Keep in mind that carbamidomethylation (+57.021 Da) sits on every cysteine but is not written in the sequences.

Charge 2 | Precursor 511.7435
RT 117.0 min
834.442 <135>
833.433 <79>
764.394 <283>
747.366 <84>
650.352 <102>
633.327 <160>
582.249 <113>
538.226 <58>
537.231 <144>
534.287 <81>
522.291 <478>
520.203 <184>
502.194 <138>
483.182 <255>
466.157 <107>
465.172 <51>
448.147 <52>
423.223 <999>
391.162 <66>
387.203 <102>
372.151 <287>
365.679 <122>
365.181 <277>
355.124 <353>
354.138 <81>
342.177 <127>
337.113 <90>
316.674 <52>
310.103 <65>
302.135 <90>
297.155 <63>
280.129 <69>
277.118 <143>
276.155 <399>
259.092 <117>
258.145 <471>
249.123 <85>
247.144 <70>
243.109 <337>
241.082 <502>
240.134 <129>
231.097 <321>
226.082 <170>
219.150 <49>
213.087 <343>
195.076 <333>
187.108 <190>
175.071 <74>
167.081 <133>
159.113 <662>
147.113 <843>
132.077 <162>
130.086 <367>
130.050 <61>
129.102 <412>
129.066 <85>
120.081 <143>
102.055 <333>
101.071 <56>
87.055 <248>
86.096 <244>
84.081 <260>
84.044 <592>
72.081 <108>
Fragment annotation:
m/z 147.113: y(1) +K
m/z 276.155: y(2) +E
m/z 423.223: y(3) +F
m/z 522.291: y(4) +V
m/z 650.352: y(5) +Q
m/z 764.394: y(6) +N
m/z 259.092: b(2) +EE
m/z 129.102: y(1)-H2O
m/z 130.086: y(1)-NH3
m/z 258.145: y(2)-H2O
m/z 633.327: y(5)-NH3
m/z 316.674: y(5)-H2O++
m/z 747.366: y(6)-NH3
m/z 241.082: b(2)-H2O
m/z 355.124: b(3)-H2O
m/z 483.182: b(4)-H2O
m/z 582.249: b(5)-H2O
m/z 102.055: a(1)
m/z 231.097: a(2)
m/z 219.150: internal-VF-CO
m/z 243.109: internal-NQ
m/z 247.144: internal-VF
m/z 249.123: internal-FE-CO
m/z 277.118: internal-FE
m/z 342.177: internal-NQV
m/z 354.138: internal-ENQ-H2O
m/z 372.151: internal-ENQ
m/z 72.081: immonium V
m/z 84.044: immonium E-H2O
m/z 84.081: immonium K-NH3
m/z 87.055: immonium N
m/z 101.071: immonium Q
m/z 120.081: immonium F
Plausible peptides:
1. EENQVFEK (confidence 0.99)
Modifications: none
Cleavages seen: 6 of 7
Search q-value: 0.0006
From protein: Phosphoenolpyruvate synthase (ppsA, Q9ZMV4)
Location: 348-355
Taxon: Helicobacter pylori
Precursor neutral mass: 1021.472 Da

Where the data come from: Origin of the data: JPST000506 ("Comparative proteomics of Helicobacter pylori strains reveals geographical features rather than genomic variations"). Experimental condition: organism: Helicobacter pylori. Proteins were proteolysed with trypsin.